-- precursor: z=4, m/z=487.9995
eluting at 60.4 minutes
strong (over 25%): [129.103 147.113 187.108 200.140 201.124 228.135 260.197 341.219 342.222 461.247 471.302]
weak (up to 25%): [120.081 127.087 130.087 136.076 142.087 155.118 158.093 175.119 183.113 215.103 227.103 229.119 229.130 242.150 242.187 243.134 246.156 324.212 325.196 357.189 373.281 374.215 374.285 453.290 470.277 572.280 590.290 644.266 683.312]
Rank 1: DVAKEFDKLSPEESQAR
Posterior probability: 0.90
Not ruled out: none found
Mods: none; Formula: C83H133N23O31; Monoisotopic mass: 1947.9538 Da; Mass error: +7.7 ppm; Matched intensity: 23%; Bond coverage: 6 of 16; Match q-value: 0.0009; From protein: Reticulocalbin-3 (Rcn3, Q8BH97); Residues: 63-79; Species: Mus musculus
Marked peaks:
120.081  Imm-F
158.093  y1-NH3
175.119  y1
187.108  a2
215.103  b2
229.130  y2-NH3
246.156  y2
357.189  y3-NH3
374.215  y3
461.247  y4
572.280  y5-H2O
590.290  y5

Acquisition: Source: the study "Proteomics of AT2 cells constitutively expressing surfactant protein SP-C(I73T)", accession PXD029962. In terms of species, the sample is from Mus musculus. Sample conditions: strain: C57BL/6J; material: isolated lung alveolar type 2 cells; genotype: wild type (WT/CreERT). The peptides result from digestion with trypsin. Mass spectrometer Q Exactive HF, fragmentation HCD.